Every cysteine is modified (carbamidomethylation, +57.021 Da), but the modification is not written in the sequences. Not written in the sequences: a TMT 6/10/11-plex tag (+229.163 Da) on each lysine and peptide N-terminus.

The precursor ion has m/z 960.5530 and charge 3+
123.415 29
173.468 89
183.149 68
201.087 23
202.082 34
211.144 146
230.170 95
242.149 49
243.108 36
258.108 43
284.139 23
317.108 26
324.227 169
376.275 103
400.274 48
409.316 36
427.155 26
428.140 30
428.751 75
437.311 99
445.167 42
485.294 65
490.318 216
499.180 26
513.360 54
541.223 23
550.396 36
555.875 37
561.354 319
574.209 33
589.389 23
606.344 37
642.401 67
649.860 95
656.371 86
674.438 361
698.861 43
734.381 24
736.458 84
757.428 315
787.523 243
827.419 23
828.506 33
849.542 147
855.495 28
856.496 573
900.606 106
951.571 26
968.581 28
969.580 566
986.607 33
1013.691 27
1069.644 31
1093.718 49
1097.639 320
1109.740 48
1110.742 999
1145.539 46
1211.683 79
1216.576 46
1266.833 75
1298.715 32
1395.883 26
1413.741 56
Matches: {"AVLEDVLQNSDAEGVPLLILANK": 0.99}
Modified residues: only the fixed ones; Calculated mass: 2878.6421 Da; Bonds covered: 20 of 22; Protein match: Putative ADP-ribosylation factor (CTHT_0027500, G0S756); Residues: 122-144; Residues whose order the peaks leave open: A1-V2, G14-V15
Ion assignments: 183.15 is int. PL-28, 201.09 is int. AE, 202.08 is int. NS, 211.14 is int. PL, 230.17 is cleaved tag, 242.15 is int. LQ, 243.11 is int. QN, 258.11 is int. AEG, 317.11 is int. NSD, 324.23 is int. PLL, 376.28 is y_1, 400.27 is b_2, 437.31 is int. PLLI, 445.17 is int. QNSD, 490.32 is y_2, 513.36 is b_3, 550.40 is int. PLLIL, 555.88 is y_8^2, 561.35 is y_3, 642.40 is b_4, 674.44 is y_4, 757.43 is b_5, 787.52 is y_5, 828.51 is a_6, 856.50 is b_6, 900.61 is y_6, 951.57 is b_7-18, 969.58 is b_7, 1013.69 is y_7, 1069.64 is a_8, 1093.72 is y_8-17, 1097.64 is b_8, 1110.74 is y_8, 1211.68 is b_9, 1266.83 is y_10, 1298.72 is b_10, 1395.88 is y_11, 1413.74 is b_11

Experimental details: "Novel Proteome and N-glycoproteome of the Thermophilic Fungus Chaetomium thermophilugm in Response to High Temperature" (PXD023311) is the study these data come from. Material from Thermochaetoides thermophila was analysed. Sample conditions: strain: CGMCC 3.17990; material: mycelium; medium: CCM medium; time: 3 days growth; temperature: 30, 50 and 55 °C mixed in one TMT set; fraction: 6. Enzymatic digestion was performed using trypsin. Setup: Q Exactive Plus, HCD.